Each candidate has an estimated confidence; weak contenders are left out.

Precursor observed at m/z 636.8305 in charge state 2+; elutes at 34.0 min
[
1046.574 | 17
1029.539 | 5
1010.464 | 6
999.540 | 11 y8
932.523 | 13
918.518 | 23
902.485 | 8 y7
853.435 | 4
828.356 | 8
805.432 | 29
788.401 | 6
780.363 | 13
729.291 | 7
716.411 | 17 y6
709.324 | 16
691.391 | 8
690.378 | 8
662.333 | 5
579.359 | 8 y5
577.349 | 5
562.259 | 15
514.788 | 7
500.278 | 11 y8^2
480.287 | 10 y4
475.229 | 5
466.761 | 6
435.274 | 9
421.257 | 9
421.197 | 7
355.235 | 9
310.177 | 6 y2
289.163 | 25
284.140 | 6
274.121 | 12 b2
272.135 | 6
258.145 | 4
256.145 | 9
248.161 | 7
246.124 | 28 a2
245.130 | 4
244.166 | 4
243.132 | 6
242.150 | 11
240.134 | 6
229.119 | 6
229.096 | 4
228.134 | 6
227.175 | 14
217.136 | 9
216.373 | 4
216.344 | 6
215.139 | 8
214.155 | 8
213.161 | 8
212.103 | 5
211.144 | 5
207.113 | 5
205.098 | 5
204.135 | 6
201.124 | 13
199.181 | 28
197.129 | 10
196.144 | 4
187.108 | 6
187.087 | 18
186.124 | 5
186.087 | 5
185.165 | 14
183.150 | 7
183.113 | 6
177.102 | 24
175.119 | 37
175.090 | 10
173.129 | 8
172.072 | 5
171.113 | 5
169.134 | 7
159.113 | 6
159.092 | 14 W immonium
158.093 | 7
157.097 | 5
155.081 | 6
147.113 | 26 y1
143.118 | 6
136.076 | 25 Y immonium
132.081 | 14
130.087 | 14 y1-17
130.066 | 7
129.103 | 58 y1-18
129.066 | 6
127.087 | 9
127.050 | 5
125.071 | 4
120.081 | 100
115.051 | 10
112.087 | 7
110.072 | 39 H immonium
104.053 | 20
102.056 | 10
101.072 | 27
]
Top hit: SWPWHVGIYK
Estimated probability: 99%
Modified residues: none
Elemental formula: C64H85N15O13
Theoretical neutral mass: 1271.6451 Da
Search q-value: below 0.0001
Species: Echinococcus multilocularis
Probable second peptide in the scan: LLQINNGVFVR, 2+, precursor 636.88. Ions: y1 175.12, b2 227.18, b3 355.24, y3 421.26, y5 577.35, y6 691.39, y7 805.43, y8 918.52, y9 1046.57

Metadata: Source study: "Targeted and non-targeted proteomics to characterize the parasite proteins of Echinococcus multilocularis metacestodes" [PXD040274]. Organism: Echinococcus multilocularis. Recorded for this sample: material: metacestode vesicle tissue; method: nanoLC C18, Q Exactive, data-dependent label-free. Peptides were produced with trypsin as the protease. Fragmentation used: HCD.